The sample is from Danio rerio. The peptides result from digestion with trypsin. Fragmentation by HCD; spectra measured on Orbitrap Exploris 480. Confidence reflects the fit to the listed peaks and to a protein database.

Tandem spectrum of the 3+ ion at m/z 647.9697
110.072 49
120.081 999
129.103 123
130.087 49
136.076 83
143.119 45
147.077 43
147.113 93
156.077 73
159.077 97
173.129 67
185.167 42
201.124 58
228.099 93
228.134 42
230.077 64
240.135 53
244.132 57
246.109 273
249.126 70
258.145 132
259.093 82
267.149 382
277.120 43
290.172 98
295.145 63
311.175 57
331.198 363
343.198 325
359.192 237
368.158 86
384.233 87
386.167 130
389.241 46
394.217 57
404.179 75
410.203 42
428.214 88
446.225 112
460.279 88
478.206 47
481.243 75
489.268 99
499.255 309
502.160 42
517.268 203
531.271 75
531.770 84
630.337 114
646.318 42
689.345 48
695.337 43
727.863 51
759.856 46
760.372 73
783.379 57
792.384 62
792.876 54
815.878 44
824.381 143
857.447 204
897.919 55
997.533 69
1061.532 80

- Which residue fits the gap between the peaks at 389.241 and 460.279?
  A gap of 71.038 fits alanine (A), residue mass 71.037.

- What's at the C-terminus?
  Lysine, i.e. K.

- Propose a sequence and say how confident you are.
  FFEEVNDPM(+15.99)KNDALEK
How sure: 99%
Other contenders: none

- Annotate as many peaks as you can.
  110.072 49 ?
120.081 999 Imm-F
129.103 123 y1-H2O
130.087 49 y1-NH3
136.076 83 ?
143.119 45 ?
147.077 43 ?
147.113 93 y1
156.077 73 ?
159.077 97 ?
173.129 67 ?
185.167 42 ?
201.124 58 ?
228.099 93 ?
228.134 42 ?
230.077 64 ?
240.135 53 ?
244.132 57 ?
246.109 273 ?
249.126 70 ?
258.145 132 y2-H2O
259.093 82 ?
267.149 382 a2
277.120 43 ?
290.172 98 ?
295.145 63 b2
311.175 57 ?
331.198 363 ?
343.198 325 ?
359.192 237 ?
368.158 86 ?
384.233 87 ?
386.167 130 ?
389.241 46 y3
394.217 57 ?
404.179 75 ?
410.203 42 ?
428.214 88 ?
446.225 112 ?
460.279 88 y4
478.206 47 ?
481.243 75 ?
489.268 99 ?
499.255 309 ?
502.160 42 ?
517.268 203 ?
531.271 75 y9++
531.770 84 y9++ 13C
630.337 114 ?
646.318 42 ?
689.345 48 y6
695.337 43 y12++
727.863 51 y13-CH4SO++
759.856 46 y13++
760.372 73 ?
783.379 57 ?
792.384 62 y14-CH4SO++
792.876 54 ?
815.878 44 y14-NH3++
824.381 143 y14++
857.447 204 ?
897.919 55 y15++
997.533 69 y9-CH4SO
1061.532 80 y9

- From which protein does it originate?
  Very long-chain specific acyl-CoA dehydrogenase, mitochondrial (acadvl, A0AB32TU96), residues 117 to 132.

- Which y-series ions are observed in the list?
  y1, y3, y4, y6, y9, y12, y13, y14 and y15.

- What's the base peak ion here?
  For m/z 120.081, the assignment is Imm-F: the immonium ion of phenylalanine.